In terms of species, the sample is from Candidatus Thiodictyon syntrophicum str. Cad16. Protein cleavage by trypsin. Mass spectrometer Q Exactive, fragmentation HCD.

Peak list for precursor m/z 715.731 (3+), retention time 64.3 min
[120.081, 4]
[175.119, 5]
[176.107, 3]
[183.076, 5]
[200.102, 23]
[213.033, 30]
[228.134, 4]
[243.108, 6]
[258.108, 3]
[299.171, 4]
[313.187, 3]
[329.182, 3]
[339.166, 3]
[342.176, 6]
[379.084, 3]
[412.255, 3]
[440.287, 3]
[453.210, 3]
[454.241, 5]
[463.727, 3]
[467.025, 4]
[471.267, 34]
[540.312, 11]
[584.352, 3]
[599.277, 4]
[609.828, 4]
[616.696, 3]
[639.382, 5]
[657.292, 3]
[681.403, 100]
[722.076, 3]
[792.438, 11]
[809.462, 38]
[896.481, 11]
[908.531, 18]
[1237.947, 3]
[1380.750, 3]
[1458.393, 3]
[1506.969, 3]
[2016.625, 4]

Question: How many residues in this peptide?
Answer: Residues: 20.

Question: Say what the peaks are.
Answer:
m/z 681.403: y6
m/z 809.462: y7
m/z 471.267: y4
m/z 200.102: b2
m/z 908.531: y8
m/z 896.481: b9
m/z 792.438: y7-NH3
m/z 540.312: b5
m/z 243.108: internal-NQ
m/z 342.176: internal-VNQ
m/z 454.241: y4-NH3
m/z 639.382: b6
m/z 183.076: b2-NH3
m/z 175.119: y1
m/z 228.134: internal-QV
m/z 299.171: b3
m/z 412.255: internal-QLVA
m/z 258.108: internal-AGE
m/z 584.352: y5
m/z 440.287: internal-VQLV

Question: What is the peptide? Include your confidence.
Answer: AQVQLVAGEVNQVQPLPQAR
Match probability: 0.98
Other possibilities: n/a

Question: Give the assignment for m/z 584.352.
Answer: The ion observed at m/z 584.352 is y5. It represents the last 5 residues (LPQAR), charge 1+.

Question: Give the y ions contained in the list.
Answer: y1, y4, y5, y6, y7 and y8.

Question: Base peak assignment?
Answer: The signal at m/z 681.403 is annotated y6: the last 6 residues (PLPQAR), charge 1+.